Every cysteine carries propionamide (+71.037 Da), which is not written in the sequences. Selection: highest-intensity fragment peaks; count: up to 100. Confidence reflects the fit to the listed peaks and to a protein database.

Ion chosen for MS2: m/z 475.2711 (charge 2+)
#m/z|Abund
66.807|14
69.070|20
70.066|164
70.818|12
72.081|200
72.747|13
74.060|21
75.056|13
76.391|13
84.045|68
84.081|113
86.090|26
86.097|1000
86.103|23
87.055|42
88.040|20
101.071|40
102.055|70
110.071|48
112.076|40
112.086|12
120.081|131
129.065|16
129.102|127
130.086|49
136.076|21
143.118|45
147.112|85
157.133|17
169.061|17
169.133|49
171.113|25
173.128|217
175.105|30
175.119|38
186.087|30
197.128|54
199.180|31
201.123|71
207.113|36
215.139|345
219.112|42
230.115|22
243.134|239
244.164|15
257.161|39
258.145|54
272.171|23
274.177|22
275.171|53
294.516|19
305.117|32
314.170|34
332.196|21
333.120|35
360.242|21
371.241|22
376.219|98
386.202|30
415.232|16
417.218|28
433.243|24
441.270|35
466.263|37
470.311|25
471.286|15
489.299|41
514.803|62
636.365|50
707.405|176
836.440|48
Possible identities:
#1 LEAFLTQK, very high, 99%
Elemental formula: C44H72N10O13 | Error: -0.4 ppm | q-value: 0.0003 | Stretches of unproven order: none
What each peak is:
imm(T): 74.060
imm(E-18): 84.045
imm(K-17): 84.081
imm(L/I): 86.097
imm(Q): 101.071
imm(E): 102.055
imm(F): 120.081
y1-18: 129.102
y1-17: 130.086
y1: 147.112
a2: 215.139
AF internal: 219.112
b2: 243.134
y2-18: 257.161
y2-17: 258.145
y2: 275.171
b3: 314.170
AFL internal: 332.196
y3: 376.219
AFLT internal: 433.243
precursor-18(2+): 466.263
y4-18: 471.286
y4: 489.299
y5: 636.365
y6: 707.405
y7: 836.440

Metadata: Origin (species): Bos taurus. Sample details: strain: German Holstein; material: kidney cortex and medulla; medium: total mixed ration, 15% crude protein. Proteins were proteolysed with trypsin. The data come from Q Exactive HF.